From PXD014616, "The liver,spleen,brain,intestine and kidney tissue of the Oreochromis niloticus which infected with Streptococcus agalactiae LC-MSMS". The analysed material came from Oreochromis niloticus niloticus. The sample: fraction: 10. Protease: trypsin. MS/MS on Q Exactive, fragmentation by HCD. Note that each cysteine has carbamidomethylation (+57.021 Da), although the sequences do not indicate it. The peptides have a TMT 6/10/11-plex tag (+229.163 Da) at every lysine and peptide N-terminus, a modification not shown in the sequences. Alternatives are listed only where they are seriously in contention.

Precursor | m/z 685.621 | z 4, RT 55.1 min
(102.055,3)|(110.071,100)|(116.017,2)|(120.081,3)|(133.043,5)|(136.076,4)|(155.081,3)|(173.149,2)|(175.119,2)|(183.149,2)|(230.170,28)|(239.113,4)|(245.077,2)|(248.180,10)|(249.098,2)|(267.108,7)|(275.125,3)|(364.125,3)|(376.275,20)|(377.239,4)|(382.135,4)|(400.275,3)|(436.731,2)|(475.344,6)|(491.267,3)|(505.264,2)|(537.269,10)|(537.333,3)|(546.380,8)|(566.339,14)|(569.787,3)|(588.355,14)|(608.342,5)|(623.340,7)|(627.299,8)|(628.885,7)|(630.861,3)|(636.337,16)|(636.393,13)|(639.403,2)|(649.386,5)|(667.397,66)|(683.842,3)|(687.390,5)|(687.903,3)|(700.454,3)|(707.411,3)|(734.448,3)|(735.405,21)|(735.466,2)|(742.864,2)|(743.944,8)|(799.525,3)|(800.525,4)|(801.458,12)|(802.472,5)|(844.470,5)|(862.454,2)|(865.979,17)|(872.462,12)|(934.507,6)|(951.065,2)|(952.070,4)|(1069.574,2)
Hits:
1. FCVVHHEDLIEPLREPYK: 99%
Modified residues: only the fixed ones | Theoretical neutral mass: 2738.4620 Da | Bonds covered: 13 of 17
Peak identities: Imm-E (102.055), Imm-H (110.071), Imm-F (120.081), Imm-C(cam) (133.043), Imm-Y (136.076), cleaved tag (230.170), internal-HE-CO (239.113), internal-ED (245.077), internal-HE-H2O (249.098), internal-HE (267.108), internal-HH (275.125), internal-HED-H2O (364.125), y1 (376.275), b1 (377.239), internal-HED (382.135), b5^2 (436.731), b6^2 (505.264), b2 (537.269), y7^2 (566.339), b7^2 (569.787), a3 (608.342), y13^3 (623.340), b8^2 (627.299), y8^2 (630.861), b3 (636.337), y3 (636.393), b9^2 (683.842), a4 (707.411), b4 (735.405), y10^2 (743.944), y11^2 (801.458), a5 (844.470), y12^2 (865.979), b5 (872.462), y13^2 (934.507)
Looks chimeric with: HGIVVIDECPGVGIK/3 at m/z 684.39, with b3 (537.333), y3 (546.380), b5 (735.466), y6 (799.525)